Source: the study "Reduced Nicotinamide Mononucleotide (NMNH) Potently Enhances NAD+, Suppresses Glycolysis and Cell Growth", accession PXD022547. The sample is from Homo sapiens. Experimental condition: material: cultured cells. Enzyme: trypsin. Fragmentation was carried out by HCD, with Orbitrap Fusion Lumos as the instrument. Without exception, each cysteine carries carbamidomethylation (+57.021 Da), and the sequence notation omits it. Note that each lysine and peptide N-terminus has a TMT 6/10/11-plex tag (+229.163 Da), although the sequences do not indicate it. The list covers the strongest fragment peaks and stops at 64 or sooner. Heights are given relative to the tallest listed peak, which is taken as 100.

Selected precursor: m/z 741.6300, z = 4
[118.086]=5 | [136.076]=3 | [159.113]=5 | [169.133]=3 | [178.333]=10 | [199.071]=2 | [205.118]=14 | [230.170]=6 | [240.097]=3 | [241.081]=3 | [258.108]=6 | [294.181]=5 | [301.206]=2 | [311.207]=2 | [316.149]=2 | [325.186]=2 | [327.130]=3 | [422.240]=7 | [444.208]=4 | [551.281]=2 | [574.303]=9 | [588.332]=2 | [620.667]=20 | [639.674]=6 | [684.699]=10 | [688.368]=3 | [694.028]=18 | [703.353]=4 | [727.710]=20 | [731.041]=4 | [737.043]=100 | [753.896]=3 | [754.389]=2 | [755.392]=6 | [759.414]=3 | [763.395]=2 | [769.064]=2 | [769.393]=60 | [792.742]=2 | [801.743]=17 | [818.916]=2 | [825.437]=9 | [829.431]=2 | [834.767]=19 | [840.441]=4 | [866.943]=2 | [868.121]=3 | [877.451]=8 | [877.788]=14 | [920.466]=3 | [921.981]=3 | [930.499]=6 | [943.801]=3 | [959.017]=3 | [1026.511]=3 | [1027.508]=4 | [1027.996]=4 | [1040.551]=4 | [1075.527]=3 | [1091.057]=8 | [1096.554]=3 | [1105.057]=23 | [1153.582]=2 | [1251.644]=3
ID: ATGDETGAKVERADGYEPPVQESV [confident, 99%]
Mods: only the fixed ones; Formula: C121[13C]8H205N31[15N]2O46; Theoretical neutral mass: 2962.4926 Da; Precursor mass error: -0.6 ppm; Bond coverage: 14 of 23; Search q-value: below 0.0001; Source protein: Small ribosomal subunit protein eS1 (RPS3A, P61247); Organism: Homo sapiens
Interpreted peaks: b17(3+) (737.043), b18(3+) (769.393), b17(2+) (1105.057), b14(3+) (620.667), b20(3+) (834.767), b16(3+) (694.028), b19(3+) (801.743), b21(3+) 13C (877.788), y2 (205.118), b4 (574.303), b21(3+) (877.451), int PPVQ (422.240), b15(3+) (639.674), b14(2+) (930.499), y7 (755.392), whole tag (230.170), int QE (258.108), y1 (118.086), int PPV (294.181), y4-H2O (444.208), b5 (703.353), int QE-H2O (240.097), b11(2+) (759.414), b14-NH3(2+) (921.981), b17-NH3(2+) (1096.554), b15(2+) (959.017), imm Y (136.076), b22(3+) (920.466), b20(2+) (1251.644), b18(2+) (1153.582), int PPVQE (551.281), y19(3+) (754.389), y3-H2O (316.149), b1 (301.206), int PVQ (325.186)